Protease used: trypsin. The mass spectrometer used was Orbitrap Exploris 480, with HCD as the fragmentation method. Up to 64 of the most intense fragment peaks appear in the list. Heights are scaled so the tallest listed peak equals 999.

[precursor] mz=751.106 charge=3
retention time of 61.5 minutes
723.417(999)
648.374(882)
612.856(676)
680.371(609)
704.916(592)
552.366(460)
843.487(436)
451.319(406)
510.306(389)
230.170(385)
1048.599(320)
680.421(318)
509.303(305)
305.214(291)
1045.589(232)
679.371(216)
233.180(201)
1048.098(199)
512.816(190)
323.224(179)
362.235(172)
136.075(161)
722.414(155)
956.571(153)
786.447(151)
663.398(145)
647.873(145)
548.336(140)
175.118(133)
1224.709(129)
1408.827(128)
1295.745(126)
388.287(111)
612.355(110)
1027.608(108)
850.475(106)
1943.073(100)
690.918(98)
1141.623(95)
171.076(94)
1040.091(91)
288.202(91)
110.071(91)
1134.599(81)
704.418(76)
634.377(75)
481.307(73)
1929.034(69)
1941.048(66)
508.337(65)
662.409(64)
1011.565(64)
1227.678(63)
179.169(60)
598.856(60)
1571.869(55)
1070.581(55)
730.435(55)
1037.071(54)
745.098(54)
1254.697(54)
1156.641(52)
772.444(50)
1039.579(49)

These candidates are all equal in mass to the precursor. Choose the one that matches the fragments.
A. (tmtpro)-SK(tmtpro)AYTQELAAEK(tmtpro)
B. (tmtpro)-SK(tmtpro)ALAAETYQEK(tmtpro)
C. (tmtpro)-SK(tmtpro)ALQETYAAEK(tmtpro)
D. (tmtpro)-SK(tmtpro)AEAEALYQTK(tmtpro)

(D)
Counting the matched b and y ions gives 1 for A, 3 for B, 1 for C and 18 for D.

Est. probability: 99%
Labelled peaks: {"Y immonium": 136.075, "cleaved tag": 305.214, "y1": 451.319, "b4^2+": 512.816, "b5^2+": 548.336, "y2": 552.366, "b6^2+": 612.856, "b7^2+": 648.374, "y3-18": 662.409, "y3-17": 663.398, "y3": 680.421, "b8^2+": 704.916, "prec-18^3+": 745.098, "b9^2+": 786.447, "y4": 843.487, "b10^2+": 850.475, "y5": 956.571, "y6": 1027.608, "y7": 1156.641, "b6": 1224.709, "y8": 1227.678, "b7": 1295.745, "b8": 1408.827}